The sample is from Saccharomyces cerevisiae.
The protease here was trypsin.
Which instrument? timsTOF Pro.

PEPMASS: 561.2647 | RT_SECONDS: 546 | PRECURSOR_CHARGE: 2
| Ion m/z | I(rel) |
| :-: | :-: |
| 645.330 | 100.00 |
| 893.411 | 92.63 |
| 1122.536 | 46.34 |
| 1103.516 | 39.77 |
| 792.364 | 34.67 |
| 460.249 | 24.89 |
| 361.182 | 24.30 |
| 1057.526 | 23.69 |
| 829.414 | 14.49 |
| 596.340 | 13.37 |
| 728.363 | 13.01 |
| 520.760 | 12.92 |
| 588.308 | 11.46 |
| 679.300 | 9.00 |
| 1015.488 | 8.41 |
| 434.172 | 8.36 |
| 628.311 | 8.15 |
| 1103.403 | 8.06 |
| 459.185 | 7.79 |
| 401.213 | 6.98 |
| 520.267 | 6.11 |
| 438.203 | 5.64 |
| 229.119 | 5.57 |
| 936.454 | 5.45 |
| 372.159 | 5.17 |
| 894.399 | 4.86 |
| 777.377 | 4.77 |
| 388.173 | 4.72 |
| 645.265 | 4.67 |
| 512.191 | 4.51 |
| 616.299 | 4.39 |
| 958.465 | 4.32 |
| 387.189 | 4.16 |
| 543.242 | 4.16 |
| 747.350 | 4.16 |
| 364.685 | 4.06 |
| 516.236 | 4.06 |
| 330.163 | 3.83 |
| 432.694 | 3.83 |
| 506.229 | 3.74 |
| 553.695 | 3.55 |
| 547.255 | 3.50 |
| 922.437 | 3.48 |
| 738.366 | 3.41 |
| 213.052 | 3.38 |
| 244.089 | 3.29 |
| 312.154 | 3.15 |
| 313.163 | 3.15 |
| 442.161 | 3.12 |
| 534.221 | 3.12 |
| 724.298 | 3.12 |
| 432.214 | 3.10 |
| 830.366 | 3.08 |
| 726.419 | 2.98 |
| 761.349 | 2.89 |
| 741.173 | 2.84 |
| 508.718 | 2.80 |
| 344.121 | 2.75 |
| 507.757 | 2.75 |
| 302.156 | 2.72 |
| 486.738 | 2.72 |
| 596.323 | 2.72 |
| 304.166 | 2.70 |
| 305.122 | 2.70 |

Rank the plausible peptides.
1. DLTM(ox)GQVGER (99%)

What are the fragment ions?
645.330 [y6], 893.411 [y8], 792.364 [y7], 460.249 [y4], 361.182 [y3], 829.414 [y8-CH4SO], 728.363 [y7-CH4SO], 588.308 [y5], 434.172 [int. TM(ox)GQ], 459.185 [b4-H2O], 438.203 [y8-H2O^2], 229.119 [b2], 388.173 [y7-NH3^2], 330.163 [b3], 506.229 [a5], 312.154 [b3-H2O], 534.221 [b5], 761.349 [b7]

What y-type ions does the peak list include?
y3, y4, y5, y6, y7 and y8.

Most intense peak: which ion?
It is y6 at m/z 645.330: the last 6 residues (GQVGER), charge 1+.